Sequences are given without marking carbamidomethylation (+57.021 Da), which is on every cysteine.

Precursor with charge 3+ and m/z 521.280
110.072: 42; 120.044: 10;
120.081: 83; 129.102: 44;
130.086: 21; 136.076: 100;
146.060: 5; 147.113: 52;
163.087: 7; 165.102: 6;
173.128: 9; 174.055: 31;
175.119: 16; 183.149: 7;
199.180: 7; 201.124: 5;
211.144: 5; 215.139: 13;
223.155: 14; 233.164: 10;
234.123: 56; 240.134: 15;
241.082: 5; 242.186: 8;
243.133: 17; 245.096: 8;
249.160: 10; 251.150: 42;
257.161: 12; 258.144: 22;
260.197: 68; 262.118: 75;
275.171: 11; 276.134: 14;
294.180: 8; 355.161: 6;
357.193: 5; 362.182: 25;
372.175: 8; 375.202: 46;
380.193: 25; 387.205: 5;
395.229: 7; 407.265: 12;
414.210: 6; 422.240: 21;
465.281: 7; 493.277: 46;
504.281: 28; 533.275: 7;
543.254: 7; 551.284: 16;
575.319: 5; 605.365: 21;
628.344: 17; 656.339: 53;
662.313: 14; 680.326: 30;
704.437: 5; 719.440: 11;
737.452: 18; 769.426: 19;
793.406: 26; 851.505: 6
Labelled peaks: 110.072 -> immonium H, 120.081 -> immonium F, 129.102 -> y1-H2O, 130.086 -> y1-NH3, 136.076 -> immonium Y, 147.113 -> y1, 215.139 -> internal-LE-CO, 223.155 -> a2, 243.133 -> internal-LE, 251.150 -> b2, 257.161 -> y2-H2O, 258.144 -> y2-NH3, 275.171 -> y2, 276.134 -> internal-FQ, 362.182 -> b3-H2O, 372.175 -> internal-LEE, 380.193 -> b3, 422.240 -> y3, 465.281 -> a4, 493.277 -> b4, 533.275 -> y4-H2O, 551.284 -> y4, 628.344 -> a5, 656.339 -> b5, 662.313 -> y5-H2O, 680.326 -> y5, 769.426 -> b6, 793.406 -> y6
Peptide call: HLELYLLEEFQK
ID confidence: high, 99%
Calculated mass: 1560.8188 Da | Matched intensity: 59% | Bonds covered: 10 of 11

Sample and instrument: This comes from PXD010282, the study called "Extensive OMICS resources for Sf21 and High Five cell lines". Organisms in this study: Spodoptera frugiperda and Trichoplusia ni. Experimental condition: strain: Sf21; material: cells; extract: tryptic peptides, high pH reversed-phase prefractionated; method: MaxQuant Andromeda peak list, HCD FTMS. The protease here was trypsin. Where isotope peaks gave a fragment's charge, it was converted to its singly charged m/z.